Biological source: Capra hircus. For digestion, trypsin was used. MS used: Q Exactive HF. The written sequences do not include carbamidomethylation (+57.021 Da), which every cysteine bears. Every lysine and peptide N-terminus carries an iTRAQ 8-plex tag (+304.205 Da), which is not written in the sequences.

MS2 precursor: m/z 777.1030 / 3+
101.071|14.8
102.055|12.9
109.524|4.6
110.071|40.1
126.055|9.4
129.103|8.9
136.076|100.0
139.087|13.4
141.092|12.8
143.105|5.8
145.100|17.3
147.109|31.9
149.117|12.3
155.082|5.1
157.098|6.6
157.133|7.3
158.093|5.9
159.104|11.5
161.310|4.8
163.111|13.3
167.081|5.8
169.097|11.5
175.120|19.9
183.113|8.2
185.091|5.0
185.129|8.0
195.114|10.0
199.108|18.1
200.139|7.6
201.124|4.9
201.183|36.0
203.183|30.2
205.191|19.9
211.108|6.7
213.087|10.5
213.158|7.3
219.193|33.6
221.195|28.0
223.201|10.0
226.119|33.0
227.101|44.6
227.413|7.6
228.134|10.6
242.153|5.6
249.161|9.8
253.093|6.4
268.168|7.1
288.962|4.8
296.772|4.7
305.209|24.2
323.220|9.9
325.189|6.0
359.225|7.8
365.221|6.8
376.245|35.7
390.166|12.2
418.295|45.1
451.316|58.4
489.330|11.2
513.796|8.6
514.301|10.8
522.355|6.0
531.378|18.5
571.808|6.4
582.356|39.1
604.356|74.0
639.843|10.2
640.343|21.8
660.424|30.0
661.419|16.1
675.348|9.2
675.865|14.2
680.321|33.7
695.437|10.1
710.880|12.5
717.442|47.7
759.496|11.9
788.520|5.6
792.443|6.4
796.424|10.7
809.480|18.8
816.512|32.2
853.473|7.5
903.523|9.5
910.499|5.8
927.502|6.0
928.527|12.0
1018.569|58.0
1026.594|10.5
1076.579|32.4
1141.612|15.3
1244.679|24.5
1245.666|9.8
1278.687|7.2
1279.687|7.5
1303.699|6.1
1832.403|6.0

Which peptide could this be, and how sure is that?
{"ALDLVSDPEYINLMK": "99%"}

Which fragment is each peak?
y1 451.316, y2 582.356, y3 695.437, y4 809.480, b1 376.245, b2 489.330, b3 604.356, b4 717.442, b5 816.512, b7 1018.569, int PEY 390.166, imm(E) 102.055, imm(Y) 136.076, tag ion 305.209

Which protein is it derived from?
Ubiquitin carboxyl-terminal hydrolase MINDY (MINDY3, A0A452E951), residues 345 to 359; it is shared, with other genes numbering 1.